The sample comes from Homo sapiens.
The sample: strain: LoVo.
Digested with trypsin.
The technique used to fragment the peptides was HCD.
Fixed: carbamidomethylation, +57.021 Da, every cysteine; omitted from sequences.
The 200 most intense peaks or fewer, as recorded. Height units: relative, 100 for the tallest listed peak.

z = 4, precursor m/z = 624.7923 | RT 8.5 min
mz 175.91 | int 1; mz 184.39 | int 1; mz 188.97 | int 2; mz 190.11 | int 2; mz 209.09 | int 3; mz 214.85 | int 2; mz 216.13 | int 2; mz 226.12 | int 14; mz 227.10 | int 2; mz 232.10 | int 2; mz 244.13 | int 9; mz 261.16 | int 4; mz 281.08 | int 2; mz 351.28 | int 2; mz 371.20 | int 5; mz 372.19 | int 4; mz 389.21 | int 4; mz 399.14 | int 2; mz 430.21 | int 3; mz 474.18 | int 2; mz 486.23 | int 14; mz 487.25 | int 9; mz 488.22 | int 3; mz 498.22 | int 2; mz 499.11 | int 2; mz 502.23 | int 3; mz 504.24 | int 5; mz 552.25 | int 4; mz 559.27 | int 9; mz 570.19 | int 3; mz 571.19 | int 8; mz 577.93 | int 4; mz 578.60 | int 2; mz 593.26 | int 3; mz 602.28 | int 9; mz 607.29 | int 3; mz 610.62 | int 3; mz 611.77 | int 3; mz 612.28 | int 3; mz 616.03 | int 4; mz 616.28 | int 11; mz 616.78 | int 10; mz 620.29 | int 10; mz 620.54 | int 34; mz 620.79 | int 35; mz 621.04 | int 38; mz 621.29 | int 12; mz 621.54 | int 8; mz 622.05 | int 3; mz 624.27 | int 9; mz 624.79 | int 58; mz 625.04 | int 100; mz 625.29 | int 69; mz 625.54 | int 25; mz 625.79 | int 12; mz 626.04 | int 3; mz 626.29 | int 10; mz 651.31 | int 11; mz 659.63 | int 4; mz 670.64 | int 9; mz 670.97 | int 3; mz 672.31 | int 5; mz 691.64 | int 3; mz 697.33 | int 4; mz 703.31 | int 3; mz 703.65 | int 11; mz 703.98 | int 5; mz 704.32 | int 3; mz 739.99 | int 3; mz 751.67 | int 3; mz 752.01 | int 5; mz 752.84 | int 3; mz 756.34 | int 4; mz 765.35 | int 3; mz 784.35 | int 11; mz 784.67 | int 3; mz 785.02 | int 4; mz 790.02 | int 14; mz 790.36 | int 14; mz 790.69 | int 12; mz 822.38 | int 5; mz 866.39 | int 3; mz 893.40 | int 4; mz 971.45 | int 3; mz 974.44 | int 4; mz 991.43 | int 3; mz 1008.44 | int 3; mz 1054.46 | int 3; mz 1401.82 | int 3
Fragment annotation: a2 = 216.13; b2-H2O = 226.12; b2-NH3 = 227.10; b2 = 244.13; y2 = 261.16; y3-H2O = 371.20; y3-NH3 = 372.19; y3 = 389.21; b7++ = 430.21; int. DKDD = 474.18; y4-H2O = 486.23; b4 = 487.25; y4 = 504.24; b9++ = 552.25; b15+++ = 577.93; b5 = 602.28; b10-H2O++ = 607.29; b10++ = 616.28; b10++ isotope = 616.78; prec-H2O++++ = 620.29; prec-NH3++++ = 620.54; prec-NH3++++ isotope = 620.79; prec-NH3++++ 2nd isotope = 621.04; prec-NH3++++ 3rd isotope = 621.29; prec++++ = 624.79; prec++++ isotope = 625.04; prec++++ 2nd isotope = 625.29; y5 = 651.31; y17+++ = 670.64; y17+++ isotope = 670.97; b11-NH3++ = 672.31; y12++ = 697.33; b18+++ = 703.31; y19+++ = 751.67; y19+++ isotope = 752.01; y13-H2O++ = 752.84; y6 = 765.35; y20+++ = 790.02; y20+++ isotope = 790.36; y20+++ 2nd isotope = 790.69; y7 = 822.38; b15++ = 866.39; y8 = 893.40; b8 = 974.44; y9-NH3 = 991.43; y9 = 1008.44; b18++ = 1054.46
First choice: KDKDDKEDEKEKDAGNFDQNK (99%)
Calculated monoisotopic mass: 2495.1412 Da | Error: -0.4 ppm | Protein: Probable ATP-dependent RNA helicase DDX46 (DDX46, Q7L014) | Species: Homo sapiens | Neutral mass: 2495.140 Da | Stretches of unproven order: K3-D4, K6-E7, E11-K12, N20-K21